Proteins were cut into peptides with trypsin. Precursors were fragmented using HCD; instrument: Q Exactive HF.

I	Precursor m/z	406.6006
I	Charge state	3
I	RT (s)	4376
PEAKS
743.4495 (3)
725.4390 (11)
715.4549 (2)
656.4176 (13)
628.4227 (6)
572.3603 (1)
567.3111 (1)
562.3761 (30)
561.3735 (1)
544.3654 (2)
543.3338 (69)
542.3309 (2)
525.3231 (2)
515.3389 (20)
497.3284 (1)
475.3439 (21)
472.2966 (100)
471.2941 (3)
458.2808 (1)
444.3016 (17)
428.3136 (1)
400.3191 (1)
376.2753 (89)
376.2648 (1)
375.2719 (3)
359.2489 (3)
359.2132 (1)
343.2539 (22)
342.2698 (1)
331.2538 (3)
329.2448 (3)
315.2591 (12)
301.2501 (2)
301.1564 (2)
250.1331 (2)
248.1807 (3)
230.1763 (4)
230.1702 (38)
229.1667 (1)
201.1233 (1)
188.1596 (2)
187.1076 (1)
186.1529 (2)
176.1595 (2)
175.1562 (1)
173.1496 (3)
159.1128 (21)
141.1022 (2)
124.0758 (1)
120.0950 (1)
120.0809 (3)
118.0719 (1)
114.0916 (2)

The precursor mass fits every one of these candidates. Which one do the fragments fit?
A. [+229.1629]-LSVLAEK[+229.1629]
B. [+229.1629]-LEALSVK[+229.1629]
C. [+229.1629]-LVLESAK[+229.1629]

Choose B, [+229.1629]-LEALSVK[+229.1629]. Matching the b and y ions to the spectrum gives 2 for A, 8 for B and 2 for C.

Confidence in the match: 0.99
Assignments: y1 +K[+229.1629] = 376.2753, y2 +V = 475.3439, y3 +S = 562.3761, b1 +[+229.1629]-L = 343.2539, b2 +E = 472.2966, b3 +A = 543.3338, b4 +L = 656.4176, b5 +S = 743.4495, y1-NH3 = 359.2489, y3-H2O = 544.3654, b3-H2O = 525.3231, b5-H2O = 725.4390, a1 = 315.2591, a2 = 444.3016, a3 = 515.3389, a4 = 628.4227, a5 = 715.4549, int SV-CO = 159.1128, int SV = 187.1076, int LS = 201.1233, tag ion = 230.1702